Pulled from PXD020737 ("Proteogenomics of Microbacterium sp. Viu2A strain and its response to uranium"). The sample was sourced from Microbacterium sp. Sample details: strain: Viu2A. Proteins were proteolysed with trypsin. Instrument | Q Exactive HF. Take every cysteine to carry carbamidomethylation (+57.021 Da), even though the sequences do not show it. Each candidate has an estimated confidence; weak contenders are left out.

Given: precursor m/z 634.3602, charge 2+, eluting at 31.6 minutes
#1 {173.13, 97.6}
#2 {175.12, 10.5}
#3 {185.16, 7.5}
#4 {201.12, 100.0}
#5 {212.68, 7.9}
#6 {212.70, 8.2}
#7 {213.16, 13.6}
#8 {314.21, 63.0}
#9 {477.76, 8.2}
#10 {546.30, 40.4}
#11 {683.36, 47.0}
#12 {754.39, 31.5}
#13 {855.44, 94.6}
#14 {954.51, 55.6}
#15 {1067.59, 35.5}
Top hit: TVLVTAHGNSLR
Chance of being right: 0.99
PTMs: none; Calculated monoisotopic mass: 1266.7044 Da; Backbone bonds with an ion: 7 of 11; Order not shown by the fragments: T1-V2, G8-L11
Interpreted peaks: 175.12 (y1), 546.30 (y5), 683.36 (y6), 754.39 (y7), 855.44 (y8), 954.51 (y9), 477.76 (y9++), 1067.59 (y10), 201.12 (b2), 314.21 (b3), 173.13 (a2), 185.16 (int VL-CO), 213.16 (int VL)